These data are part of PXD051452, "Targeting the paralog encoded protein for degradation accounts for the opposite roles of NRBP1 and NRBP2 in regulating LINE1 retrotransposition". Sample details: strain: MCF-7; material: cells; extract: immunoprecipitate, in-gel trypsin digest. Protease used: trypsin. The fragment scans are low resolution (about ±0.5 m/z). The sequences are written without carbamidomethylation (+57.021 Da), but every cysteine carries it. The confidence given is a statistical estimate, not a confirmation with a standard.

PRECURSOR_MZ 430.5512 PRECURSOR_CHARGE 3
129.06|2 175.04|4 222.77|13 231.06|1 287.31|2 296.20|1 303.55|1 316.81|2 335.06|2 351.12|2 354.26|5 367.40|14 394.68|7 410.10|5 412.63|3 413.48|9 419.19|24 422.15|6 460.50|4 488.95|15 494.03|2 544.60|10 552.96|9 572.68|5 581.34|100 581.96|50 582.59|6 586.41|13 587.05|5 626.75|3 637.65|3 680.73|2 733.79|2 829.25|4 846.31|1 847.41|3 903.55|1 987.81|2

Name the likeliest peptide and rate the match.
KGQGGECEIRR [almost certain, 99%]

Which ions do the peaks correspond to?
175.04 y1 +R, 222.77 y3^2+ +IR, 367.40 y5^2+ +CE, 460.50 y7^2+ +GE, 488.95 y8^2+ +G, 552.96 y9^2+ +Q, 581.34 y10^2+ +G, 846.31 b8, 544.60 y9-17^2+, 354.26 b4-17, 829.25 b8-17